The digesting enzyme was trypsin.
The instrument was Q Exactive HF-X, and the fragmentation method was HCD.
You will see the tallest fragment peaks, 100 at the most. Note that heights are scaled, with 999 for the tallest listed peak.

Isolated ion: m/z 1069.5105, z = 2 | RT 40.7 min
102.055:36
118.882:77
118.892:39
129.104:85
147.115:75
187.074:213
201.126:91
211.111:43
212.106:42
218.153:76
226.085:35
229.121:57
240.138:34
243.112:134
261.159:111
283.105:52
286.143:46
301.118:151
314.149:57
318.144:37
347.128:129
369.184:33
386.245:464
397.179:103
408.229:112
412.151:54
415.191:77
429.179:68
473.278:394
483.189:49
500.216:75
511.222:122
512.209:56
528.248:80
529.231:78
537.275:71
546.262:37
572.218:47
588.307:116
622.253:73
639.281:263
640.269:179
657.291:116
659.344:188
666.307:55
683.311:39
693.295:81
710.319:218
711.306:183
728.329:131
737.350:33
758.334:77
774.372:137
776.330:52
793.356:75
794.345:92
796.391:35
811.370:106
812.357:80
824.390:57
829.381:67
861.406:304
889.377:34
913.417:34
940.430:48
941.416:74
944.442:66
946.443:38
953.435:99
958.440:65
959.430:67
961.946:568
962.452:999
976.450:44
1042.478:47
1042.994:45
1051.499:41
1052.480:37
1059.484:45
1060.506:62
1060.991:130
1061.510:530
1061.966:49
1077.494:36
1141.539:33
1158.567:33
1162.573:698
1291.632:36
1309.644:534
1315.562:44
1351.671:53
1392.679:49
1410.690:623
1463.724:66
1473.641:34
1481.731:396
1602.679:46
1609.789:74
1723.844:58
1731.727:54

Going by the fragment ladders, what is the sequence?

Since the precursor at m/z 1069.5105 has charge 2+, its neutral mass is 2137.006 Da.

y ions: C-terminus first, starting mass water plus a proton (19.018):
y1 147.115: +128.097 = K
y2 218.153: +71.038 = A
y4 386.245: +168.092 = a gap (could be A + P, in either order)
y5 473.278: +87.033 = S
y6 588.307: +115.029 = D
y7 659.344: +71.037 = A
y8 774.372: +115.028 = D
y9 861.406: +87.034 = S
y10 962.452: +101.046 = T
y12 1162.573: +200.121 = a gap (could be L/I + S, or T + V, in either order)
y13 1309.644: +147.071 = F
y14 1410.690: +101.046 = T
y15 1481.731: +71.041 = A
y16 1609.789: +128.058 = Q
y17 1723.844: +114.055 = N
MH+ minus the last y ion: 414.17 = a gap (residues unknown)

The b ladder begins at 1.007 (a proton) and is read from the N-terminus:
b2 229.121: +228.114 = a gap (could be D + L/I, or E + V, in either order)
b3 286.143: +57.022 = G
b4 415.191: +129.048 = E
b5 529.231: +114.040 = N
b6 657.291: +128.060 = Q
b7 728.329: +71.038 = A
b8 829.381: +101.052 = T
b9 976.450: +147.069 = F
b10 1077.494: +101.044 = T

The complement of y 962.452 lies 99.08 from b 1077.494: V

Sequence with mass gaps: <gap 228.114>GENQATFTVTSDADS<gap 168.092>AK.

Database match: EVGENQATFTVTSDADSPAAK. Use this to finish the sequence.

EV weighs 228.111, for the gap of 228.114.
PA weighs 168.090, for the gap of 168.092.
The whole peptide comes to 2136.981 Da, against 2137.006 measured.

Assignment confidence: 0.99
Identified fragments: y10 at 962.452 | y12 at 1162.573 | y14 at 1410.690 | y13 at 1309.644 | y4 at 386.245 | y15 at 1481.731 | y5 at 473.278 | y9 at 861.406 | b6-H2O at 639.281 | b7-H2O at 710.319 | internal-GE at 187.074 | y7 at 659.344 | b7-NH3 at 711.306 | b6-NH3 at 640.269 | internal-GEN at 301.118 | y8 at 774.372 | internal-NQ at 243.112 | b7 at 728.329 | p-NH3++ at 1060.991 | b5-H2O at 511.222 | y6 at 588.307 | b6 at 657.291 | b8-H2O at 811.370 | b4-H2O at 397.179 | a2 at 201.126 | y1-H2O at 129.104 | b8-NH3 at 812.357 | b5 at 529.231 | b4 at 415.191 | y2 at 218.153 | y1 at 147.115 | y16 at 1609.789 | internal-GENQ at 429.179 | b8 at 829.381 | b9-NH3 at 959.430 | y15-H2O at 1463.724 | y10-H2O at 944.442 | b9-H2O at 958.440 | p-H2O++ at 1060.506 | y17 at 1723.844 | b2 at 229.121 | internal-NQA at 314.149 | b5-NH3 at 512.209 | internal-GEN-H2O at 283.105 | y14-H2O at 1392.679 | b3 at 286.143 | b10-H2O at 1059.484 | b9 at 976.450 | b2-H2O at 211.111 | y19-H2O++ at 946.443 | y13-H2O at 1291.632 | a1 at 102.055 | b10 at 1077.494 | y16-H2O++ at 796.391 | internal-PAA at 240.138 | b11-H2O at 1158.567
Probably co-isolated: SEPNMNDERELSAEEFNK (2+, m/z 1069.98): y2 at 261.159 | y3 at 408.229 | y4 at 537.275 | y7 at 824.390 | y11 at 1351.671 | b13 at 1473.641 | b14 at 1602.679 | b15 at 1731.727